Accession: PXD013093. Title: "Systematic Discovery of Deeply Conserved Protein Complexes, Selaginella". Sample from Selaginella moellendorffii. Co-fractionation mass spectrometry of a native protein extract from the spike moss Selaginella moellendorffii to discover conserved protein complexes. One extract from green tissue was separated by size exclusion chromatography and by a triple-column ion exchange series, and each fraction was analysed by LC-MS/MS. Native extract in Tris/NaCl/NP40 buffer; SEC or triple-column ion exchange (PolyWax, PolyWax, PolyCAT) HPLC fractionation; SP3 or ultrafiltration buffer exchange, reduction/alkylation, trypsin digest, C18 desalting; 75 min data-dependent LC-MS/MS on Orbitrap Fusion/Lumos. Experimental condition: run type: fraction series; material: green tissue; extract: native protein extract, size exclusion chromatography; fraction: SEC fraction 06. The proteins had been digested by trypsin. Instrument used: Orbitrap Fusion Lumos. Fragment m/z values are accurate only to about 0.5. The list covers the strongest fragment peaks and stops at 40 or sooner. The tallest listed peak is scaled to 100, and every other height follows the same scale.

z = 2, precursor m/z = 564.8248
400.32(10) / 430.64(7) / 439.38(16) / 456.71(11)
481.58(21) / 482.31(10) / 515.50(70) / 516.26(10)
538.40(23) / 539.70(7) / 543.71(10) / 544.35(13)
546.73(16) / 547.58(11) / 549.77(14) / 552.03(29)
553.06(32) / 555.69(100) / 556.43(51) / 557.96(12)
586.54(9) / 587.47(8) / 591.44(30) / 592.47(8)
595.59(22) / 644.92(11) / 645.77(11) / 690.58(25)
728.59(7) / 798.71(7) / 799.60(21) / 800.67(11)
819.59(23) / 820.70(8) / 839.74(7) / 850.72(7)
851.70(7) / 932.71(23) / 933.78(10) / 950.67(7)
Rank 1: VPLEVFATPR 99%
Modifications: none | Formula: C53H85N13O14 | Mass error: +1.0 ppm | Intensity explained: 47% | Neutral mass: 1127.635 Da | Residues whose order the peaks leave open: F6-R10
Peak labels: y5 at 591.44 | y6 at 690.58 | y7 at 819.59 | y8 at 932.71 | y9^2+ at 515.50 | b4 at 439.38 | b5 at 538.40 | a7 at 728.59 | precursor-H2O^2+ at 555.69 | y5 iso1 at 592.47 | y7 iso1 at 820.70 | y8 iso1 at 933.78